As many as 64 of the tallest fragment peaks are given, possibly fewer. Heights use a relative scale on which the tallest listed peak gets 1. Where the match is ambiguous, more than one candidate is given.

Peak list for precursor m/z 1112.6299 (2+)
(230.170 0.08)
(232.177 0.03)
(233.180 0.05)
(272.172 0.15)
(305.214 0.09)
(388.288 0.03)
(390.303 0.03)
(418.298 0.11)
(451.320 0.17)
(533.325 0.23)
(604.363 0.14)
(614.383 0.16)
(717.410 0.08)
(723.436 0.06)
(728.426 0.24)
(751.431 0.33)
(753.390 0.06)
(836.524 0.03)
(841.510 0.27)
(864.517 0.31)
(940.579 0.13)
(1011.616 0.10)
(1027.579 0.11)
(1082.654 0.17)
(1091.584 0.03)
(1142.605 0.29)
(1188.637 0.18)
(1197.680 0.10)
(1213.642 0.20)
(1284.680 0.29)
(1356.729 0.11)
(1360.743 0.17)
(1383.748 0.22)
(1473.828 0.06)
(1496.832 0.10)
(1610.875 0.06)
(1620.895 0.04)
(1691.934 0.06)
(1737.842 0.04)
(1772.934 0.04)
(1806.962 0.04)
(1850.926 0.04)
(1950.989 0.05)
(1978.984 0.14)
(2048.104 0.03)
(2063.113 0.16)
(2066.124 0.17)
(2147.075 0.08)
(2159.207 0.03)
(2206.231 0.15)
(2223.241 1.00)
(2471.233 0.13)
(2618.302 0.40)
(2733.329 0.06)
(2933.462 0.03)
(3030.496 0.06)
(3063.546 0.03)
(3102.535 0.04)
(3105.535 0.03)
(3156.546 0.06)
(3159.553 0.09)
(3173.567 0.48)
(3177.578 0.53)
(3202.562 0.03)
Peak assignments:
451.320 y1+ +K(+304.21)
614.383 y2+ +Y
728.426 y3+ +N
841.510 y4+ +L
940.579 y5+ +V
1011.616 y6+ +A
1082.654 y7+ +A
1197.680 y8+ +D
1360.743 y9+ +Y
1473.828 y10+ +I
1620.895 y11+ +F
1691.934 y12+ +A
1806.962 y13+ +D
418.298 b1+ +(+304.21)-L
533.325 b2+ +D
604.363 b3+ +A
751.431 b4+ +F
864.517 b5+ +I
1027.579 b6+ +Y
1142.605 b7+ +D
1213.642 b8+ +A
1284.680 b9+ +A
1383.748 b10+ +V
1496.832 b11+ +L
1610.875 b12+ +N
390.303 a1+
723.436 a4+
836.524 a5+
305.214 cleaved tag
Best hit: (+304.21)-LDAFIYDAAVLNYK(+304.21)
ID confidence: almost certain, 99%
Mods: a TMTpro tag on the N-terminus and a TMTpro tag on K14; Elemental formula: C93[13C]14H164N18[15N]4O28; Monoisotopic mass: 2223.2437 Da; Share of listed intensity explained: 48%; Backbone bonds with an ion: 13 of 13; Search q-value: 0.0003; Order not fixed by the main ion series: none

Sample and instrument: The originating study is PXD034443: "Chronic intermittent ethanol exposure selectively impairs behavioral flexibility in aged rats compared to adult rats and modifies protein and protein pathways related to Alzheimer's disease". Derived from Rattus norvegicus. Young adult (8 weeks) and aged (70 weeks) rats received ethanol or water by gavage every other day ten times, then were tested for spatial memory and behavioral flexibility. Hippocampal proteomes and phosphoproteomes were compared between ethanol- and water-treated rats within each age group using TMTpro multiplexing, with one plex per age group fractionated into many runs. Experimental condition: material: hippocampus; time: aged (70 weeks old at start); tmt mix: ethanol gavage and water gavage rats; fraction: 13. Proteolytic enzyme: trypsin. Analysis was carried out on Q Exactive HF.